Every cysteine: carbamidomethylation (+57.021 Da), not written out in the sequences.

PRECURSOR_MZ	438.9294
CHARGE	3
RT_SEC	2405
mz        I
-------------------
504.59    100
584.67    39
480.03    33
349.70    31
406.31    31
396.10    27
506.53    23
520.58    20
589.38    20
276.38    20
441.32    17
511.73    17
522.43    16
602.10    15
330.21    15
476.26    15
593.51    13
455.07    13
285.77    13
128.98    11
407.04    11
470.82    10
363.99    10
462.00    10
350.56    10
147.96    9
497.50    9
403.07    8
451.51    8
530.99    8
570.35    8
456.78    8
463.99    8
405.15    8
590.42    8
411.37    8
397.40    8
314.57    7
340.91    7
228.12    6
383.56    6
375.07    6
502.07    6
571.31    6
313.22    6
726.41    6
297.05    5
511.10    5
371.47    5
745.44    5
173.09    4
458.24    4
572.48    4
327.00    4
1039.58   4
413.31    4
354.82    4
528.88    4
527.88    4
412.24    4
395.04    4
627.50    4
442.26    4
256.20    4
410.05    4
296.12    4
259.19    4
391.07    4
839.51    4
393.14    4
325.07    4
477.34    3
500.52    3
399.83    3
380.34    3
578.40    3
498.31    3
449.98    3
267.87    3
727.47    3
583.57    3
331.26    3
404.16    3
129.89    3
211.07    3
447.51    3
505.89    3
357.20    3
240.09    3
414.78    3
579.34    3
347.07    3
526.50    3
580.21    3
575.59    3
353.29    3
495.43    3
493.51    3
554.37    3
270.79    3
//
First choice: RVGKEGVITVKE (confidence 99%)
Modified residues: none
Error: -0.2 ppm
Explained intensity: 30%
Backbone bonds with an ion: 10 of 11
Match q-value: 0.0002
Species: Schizosaccharomyces pombe
Neutral mass: 1313.766 Da
Identified fragments: 128.98 = b2++ or a1, 147.96 = y1, 256.20 = b2, 276.38 = y2, 285.77 = b5++, 313.22 = b3, 363.99 = b7++, 441.32 = b4, 442.26 = b4 isotope, 462.00 = b9-H2O++, 470.82 = b9++, 476.26 = y4, 477.34 = y4 isotope, 511.73 = b10-H2O++ or b10-NH3++, 520.58 = b10++, 570.35 = b5, 584.67 = b11++, 589.38 = y5, 590.42 = y5 isotope, 627.50 = b6, 726.41 = b7, 745.44 = y7, 839.51 = b8, 1039.58 = b10

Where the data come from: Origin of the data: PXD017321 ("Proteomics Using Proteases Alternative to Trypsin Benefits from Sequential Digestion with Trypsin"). The specimen is from Schizosaccharomyces pombe OY26. Conditions of this sample: strain: oy26; material: whole cell lysate; extract: in-gel digest with GluC. Digestion enzyme: Glu-C. The spectra come from LTQ Orbitrap Elite, and fragmentation was by CID. Fragment tolerance: 0.5 m/z.